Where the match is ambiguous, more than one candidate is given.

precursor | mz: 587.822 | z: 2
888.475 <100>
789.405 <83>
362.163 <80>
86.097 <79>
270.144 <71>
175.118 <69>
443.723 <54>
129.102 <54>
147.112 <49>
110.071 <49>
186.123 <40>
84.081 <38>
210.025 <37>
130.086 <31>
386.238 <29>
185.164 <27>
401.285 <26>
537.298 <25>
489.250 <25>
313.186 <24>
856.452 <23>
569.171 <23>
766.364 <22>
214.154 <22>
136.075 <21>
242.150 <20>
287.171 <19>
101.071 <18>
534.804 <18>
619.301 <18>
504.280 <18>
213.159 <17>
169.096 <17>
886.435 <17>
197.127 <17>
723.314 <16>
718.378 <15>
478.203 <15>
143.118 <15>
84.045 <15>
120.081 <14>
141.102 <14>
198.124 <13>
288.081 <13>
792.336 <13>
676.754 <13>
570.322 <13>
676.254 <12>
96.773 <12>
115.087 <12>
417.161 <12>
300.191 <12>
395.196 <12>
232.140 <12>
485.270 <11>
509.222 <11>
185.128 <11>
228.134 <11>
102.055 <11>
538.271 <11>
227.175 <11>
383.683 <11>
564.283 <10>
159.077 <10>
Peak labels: 175.118: y1 +R; 504.280: y4 +SIE; 619.301: y5 +D; 718.378: y6 +V; 789.405: y7 +A; 888.475: y8 +V; 537.298: y9++ +K[Carbamidomethyl]; 287.171: b2 +TK[Carbamidomethyl]; 386.238: b3 +V; 270.144: b2-NH3; 84.045: imm. E-H2O; 86.097: imm. L/I; 102.055: imm. E
Matches:
1. TK[Carbamidomethyl]VAVDSIER, 0.65
2. [Carbamidomethyl]-TKVAVDSIER, 0.10
Positional isomers that this scan does not fully resolve.
Measured neutral mass: 1173.629 Da

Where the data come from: Recorded for this sample: organism: Synechococcus; treatment: cyanophage infection. Proteins were cut into peptides with trypsin. MS2 spectra: HCD, acquired on Q Exactive.